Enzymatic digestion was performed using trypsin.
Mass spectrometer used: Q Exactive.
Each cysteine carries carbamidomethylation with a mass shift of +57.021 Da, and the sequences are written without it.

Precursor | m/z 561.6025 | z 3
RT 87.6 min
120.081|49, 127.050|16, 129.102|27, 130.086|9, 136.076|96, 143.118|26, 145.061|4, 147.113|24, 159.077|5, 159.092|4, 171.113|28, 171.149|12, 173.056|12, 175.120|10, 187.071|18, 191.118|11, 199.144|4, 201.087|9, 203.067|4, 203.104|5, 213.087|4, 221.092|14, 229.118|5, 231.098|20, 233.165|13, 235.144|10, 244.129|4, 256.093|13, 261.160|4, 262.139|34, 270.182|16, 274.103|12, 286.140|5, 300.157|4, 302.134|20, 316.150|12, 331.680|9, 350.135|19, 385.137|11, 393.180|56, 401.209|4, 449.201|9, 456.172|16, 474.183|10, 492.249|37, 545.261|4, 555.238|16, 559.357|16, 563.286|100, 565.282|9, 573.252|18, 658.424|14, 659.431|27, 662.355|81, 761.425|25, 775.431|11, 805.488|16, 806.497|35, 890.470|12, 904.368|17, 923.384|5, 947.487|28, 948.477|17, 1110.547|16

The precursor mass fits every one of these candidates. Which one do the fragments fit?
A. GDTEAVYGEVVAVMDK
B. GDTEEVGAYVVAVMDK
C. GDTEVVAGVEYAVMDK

A, namely GDTEAVYGEVVAVMDK. b and y ions that find a matching peak: 15 for A, 10 for B and 7 for C.

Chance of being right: 0.99
Identified fragments:
y1-H2O+	129.102
y1-NH3+	130.086
imm Y	136.076
int AV-CO	143.118
a2+	145.061
y1+	147.113
int GE-CO	159.077
int AV	171.113
int VV-CO	171.149
b2+	173.056
int GE	187.071
int VV	199.144
int EA	201.087
int TE-CO	203.104
int TE-H2O	213.087
int YG	221.092
int EV	229.118
int TE	231.098
y2-H2O+	244.129
b3-H2O+	256.093
y2+	262.139
int VVA	270.182
b3+	274.103
int GEV	286.140
int EAV	300.157
int TEA	302.134
y6++	331.680
int YGE	350.135
b4-H2O+	385.137
y3+	393.180
int VYGE	449.201
b5-H2O+	456.172
b5+	474.183
y4+	492.249
b6-H2O+	555.238
y5+	563.286
b6+	573.252
y6+	662.355
y7+	761.425
y8+	890.470
b9-H2O+	904.368
y9+	947.487
y10+	1110.547